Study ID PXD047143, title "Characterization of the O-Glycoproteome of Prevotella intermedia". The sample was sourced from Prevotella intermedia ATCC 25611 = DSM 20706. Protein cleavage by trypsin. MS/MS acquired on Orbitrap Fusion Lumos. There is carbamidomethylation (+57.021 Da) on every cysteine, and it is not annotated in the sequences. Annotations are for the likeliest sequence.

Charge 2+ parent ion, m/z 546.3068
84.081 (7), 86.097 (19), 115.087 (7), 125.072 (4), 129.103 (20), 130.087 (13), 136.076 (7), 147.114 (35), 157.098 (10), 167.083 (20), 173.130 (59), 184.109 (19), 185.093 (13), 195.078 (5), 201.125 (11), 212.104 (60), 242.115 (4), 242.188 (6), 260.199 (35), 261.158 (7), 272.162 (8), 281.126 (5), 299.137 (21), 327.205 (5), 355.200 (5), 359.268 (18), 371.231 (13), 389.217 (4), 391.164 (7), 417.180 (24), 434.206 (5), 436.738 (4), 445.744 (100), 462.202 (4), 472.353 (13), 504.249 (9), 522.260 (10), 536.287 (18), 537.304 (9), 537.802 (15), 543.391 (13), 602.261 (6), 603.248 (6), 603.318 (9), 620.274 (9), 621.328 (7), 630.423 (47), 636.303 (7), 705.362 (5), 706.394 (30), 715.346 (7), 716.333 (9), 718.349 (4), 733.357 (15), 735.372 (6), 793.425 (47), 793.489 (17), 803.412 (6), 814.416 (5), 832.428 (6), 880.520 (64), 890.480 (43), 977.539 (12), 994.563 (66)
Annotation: y9 at 994.563, y8 at 880.520, b2 at 212.104, y6 at 630.423, y1 at 147.114, y2 at 260.199, b3 at 299.137, y1-H2O at 129.103, Imm-L/I at 86.097, a2 at 184.109, y3 at 359.268, y7 at 793.489, precursor-NH3++ at 537.802, b7 at 733.357, y1-NH3 at 130.087, y5 at 543.391, y4 at 472.353, internal SALV at 371.231, y9-NH3 at 977.539, b7-NH3 at 716.333, b6 at 620.274, precursor-H2O++ at 537.304, internal SAL at 272.162, b7-H2O at 715.346, Imm-Y at 136.076, Imm-K-NH3 at 84.081, b6-H2O at 602.261, b6-NH3 at 603.248, b8 at 832.428, y2-H2O at 242.188, a7 at 705.362, b3-H2O at 281.126, b2-NH3 at 195.078, a4 at 434.206, b8-H2O at 814.416, b4 at 462.202
Candidate: PNSYSALVLK, 0.99
Modified residues: none
Monoisotopic mass: 1090.6023 Da
Precursor mass error: -2.9 ppm
Cleavages seen: 9 of 9
Observed mass: 1090.599 Da
Peptide ends: one end was not made by the enzyme
Residues the ladder does not order: none